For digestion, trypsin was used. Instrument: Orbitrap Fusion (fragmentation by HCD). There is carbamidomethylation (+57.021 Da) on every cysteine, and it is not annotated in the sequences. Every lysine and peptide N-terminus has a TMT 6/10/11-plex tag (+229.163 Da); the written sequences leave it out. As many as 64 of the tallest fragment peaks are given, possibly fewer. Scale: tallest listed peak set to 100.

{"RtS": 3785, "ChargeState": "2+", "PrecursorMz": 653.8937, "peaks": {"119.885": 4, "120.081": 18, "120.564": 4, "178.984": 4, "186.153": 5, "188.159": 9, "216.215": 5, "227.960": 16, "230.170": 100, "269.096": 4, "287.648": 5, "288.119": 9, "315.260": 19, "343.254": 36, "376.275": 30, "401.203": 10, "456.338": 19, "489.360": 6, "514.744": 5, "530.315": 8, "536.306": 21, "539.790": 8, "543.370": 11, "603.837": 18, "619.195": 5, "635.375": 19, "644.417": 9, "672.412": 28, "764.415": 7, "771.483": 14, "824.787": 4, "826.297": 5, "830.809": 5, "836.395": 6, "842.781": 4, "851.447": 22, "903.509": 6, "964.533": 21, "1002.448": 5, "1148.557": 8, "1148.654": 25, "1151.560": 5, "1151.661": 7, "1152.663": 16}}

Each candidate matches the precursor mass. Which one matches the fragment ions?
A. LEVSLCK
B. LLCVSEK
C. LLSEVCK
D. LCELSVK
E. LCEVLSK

C, that is, LLSEVCK. b and y ions that find a matching peak: 5 for A, 5 for B, 11 for C, 3 for D and 3 for E.

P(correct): 99%
Peak annotations:
230.170: cleaved tag
315.260: a(1)
343.254: b(1)
376.275: y(1)
456.338: b(2)
536.306: y(2)
543.370: b(3)
635.375: y(3)
644.417: a(4)
672.412: b(4)
764.415: y(4)
771.483: b(5)
851.447: y(5)
964.533: y(6)